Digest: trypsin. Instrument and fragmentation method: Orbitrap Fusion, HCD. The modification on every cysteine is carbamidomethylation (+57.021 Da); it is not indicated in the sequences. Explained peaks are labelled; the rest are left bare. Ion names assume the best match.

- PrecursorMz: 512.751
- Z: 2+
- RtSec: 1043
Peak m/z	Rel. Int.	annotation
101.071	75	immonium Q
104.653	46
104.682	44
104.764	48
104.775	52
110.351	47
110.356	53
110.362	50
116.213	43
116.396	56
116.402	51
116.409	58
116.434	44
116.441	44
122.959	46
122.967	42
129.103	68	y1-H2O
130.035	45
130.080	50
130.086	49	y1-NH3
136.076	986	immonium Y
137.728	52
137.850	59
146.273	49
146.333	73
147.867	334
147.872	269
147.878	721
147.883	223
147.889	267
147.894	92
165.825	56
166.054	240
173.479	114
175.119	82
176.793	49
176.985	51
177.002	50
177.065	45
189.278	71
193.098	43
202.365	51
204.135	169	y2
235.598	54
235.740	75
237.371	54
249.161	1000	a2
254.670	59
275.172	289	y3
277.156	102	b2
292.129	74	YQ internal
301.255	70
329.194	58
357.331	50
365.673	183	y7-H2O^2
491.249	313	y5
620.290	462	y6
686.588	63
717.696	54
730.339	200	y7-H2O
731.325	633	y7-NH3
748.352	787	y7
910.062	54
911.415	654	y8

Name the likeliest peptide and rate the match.
IYQESEAGK, 99%

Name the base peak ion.
Ion a2 is the peak at m/z 249.161: the first 2 residues (IY), charge 1+, minus CO.